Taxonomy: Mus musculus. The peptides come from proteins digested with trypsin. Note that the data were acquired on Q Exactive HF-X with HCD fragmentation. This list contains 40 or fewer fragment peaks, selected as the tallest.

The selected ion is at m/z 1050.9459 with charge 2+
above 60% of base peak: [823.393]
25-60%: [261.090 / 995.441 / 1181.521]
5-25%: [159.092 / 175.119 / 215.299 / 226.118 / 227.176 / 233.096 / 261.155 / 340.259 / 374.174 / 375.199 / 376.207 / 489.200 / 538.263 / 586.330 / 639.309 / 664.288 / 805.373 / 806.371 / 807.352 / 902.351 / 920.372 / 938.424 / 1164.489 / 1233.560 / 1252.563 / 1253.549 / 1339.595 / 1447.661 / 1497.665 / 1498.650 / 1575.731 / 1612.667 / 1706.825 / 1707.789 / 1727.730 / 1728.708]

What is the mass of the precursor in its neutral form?
The value is 2099.877 Da, the product of (m/z − 1.00728) and 2.

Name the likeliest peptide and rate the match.
- MEIDDGTSAWGDPSTYNNK [near certain]

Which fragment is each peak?
261.155 is y2 | 375.199 is y3 | 538.263 is y4 | 639.309 is y5 | 823.393 is y7 | 938.424 is y8 | 995.441 is y9 | 1181.521 is y10 | 1252.563 is y11 | 1339.595 is y12 | 1497.665 is y14 | 1727.730 is y16 | 261.090 is b2 | 374.174 is b3 | 489.200 is b4 | 920.372 is b9 | 806.371 is y7-NH3 | 1164.489 is y10-NH3 | 902.351 is b9-H2O | 233.096 is a2 | 159.092 is imm. W

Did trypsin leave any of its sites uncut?
No, none.

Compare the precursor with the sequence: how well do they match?
Referenced to the computed m/z of 1050.9444, the error is +1.4 ppm.

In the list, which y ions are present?
y2, y3, y4, y5, y7, y8, y9, y10, y11, y12, y14 and y16.

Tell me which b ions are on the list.
b2, b3, b4 and b9.